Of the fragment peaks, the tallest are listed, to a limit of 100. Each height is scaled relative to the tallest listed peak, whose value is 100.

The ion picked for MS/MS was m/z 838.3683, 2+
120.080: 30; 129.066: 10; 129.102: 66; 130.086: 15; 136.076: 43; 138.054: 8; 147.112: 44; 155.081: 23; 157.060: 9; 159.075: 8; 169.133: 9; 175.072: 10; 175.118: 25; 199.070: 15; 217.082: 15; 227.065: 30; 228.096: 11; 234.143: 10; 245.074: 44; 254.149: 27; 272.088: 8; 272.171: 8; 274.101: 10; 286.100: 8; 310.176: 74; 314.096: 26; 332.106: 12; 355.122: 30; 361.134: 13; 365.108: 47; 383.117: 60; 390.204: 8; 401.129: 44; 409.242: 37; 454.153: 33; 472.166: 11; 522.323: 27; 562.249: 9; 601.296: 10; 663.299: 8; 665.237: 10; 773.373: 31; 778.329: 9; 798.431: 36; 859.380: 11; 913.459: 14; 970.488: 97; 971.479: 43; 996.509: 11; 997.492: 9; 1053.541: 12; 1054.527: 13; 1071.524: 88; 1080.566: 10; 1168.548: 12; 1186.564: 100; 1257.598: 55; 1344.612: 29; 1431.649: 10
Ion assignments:
147.11: y1
310.18: y2
409.24: y3
522.32: y4
798.43: y6
913.46: y7
970.49: y8
1071.52: y9
1186.56: y10
1257.60: y11
1344.61: y12
1431.65: y13
245.07: b2
332.11: b3
129.10: y1-H2O
130.09: y1-NH3
1168.55: y10-H2O
227.07: b2-H2O
314.10: b3-H2O
401.13: b4-H2O
472.17: b5-H2O
217.08: a2
157.06: int(SS-H2O)
159.08: int(SA)
175.07: int(SS)
274.10: int(SAD)
361.13: int(DSSA)
120.08: imm. F
136.08: imm. Y
Assignment: EDSSADTGDFELVYK 0.99
Modified residues: none; Formula: C72H106N16O30; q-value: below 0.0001; Measured neutral mass: 1674.722 Da

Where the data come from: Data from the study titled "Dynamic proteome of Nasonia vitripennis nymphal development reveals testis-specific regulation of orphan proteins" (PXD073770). Organism: Nasonia vitripennis. The enzyme used for digestion was trypsin. Acquisition instrument: Q Exactive HF.